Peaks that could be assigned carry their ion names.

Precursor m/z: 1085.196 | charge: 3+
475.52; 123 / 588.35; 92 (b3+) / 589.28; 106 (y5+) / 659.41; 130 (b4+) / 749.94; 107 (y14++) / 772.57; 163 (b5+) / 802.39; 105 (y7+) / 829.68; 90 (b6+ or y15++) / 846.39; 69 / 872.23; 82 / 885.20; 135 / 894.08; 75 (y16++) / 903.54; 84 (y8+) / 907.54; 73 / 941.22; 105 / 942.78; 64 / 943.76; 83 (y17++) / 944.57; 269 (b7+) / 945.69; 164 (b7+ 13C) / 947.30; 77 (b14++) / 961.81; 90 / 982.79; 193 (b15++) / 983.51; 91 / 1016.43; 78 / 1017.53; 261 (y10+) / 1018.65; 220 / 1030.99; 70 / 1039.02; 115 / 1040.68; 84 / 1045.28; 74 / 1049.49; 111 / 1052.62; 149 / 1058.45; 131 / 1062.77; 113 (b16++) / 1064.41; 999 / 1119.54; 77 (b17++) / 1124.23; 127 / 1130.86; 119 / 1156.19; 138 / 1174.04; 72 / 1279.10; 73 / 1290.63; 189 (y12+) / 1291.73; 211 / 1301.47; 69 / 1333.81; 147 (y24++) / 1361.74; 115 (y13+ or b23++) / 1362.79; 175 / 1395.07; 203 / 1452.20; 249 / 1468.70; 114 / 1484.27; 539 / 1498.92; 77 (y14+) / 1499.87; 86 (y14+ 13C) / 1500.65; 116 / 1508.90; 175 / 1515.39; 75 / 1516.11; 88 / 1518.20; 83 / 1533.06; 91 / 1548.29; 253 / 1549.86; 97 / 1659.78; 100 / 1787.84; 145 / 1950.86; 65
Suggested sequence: (tmtpro)-GLLALGDYM(ox)NVQC(cam)HAC(cam)IGGTNVGEDIR (99%)
Formula: C130[13C]7H222N38[15N]2O45S3 | Monoisotopic mass: 3252.5650 Da | Intensity explained: 31% | Backbone bonds with an ion: 14 of 26 | From protein: Eukaryotic initiation factor 4A-III (EIF4A3, P38919) | Residues: 125-151 | Taxon: Homo sapiens

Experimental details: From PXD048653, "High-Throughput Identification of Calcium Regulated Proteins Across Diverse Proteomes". In terms of species, the sample is from Homo sapiens. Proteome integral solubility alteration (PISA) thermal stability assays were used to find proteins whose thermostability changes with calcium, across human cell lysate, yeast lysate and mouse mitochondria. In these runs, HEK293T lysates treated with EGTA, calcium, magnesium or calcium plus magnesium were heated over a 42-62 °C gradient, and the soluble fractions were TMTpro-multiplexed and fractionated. Proteins were proteolysed with trypsin. Tandem mass spectra were obtained on Orbitrap Eclipse by means of CID fragmentation. Fragments were measured at unit resolution, so match them within 0.5 m/z.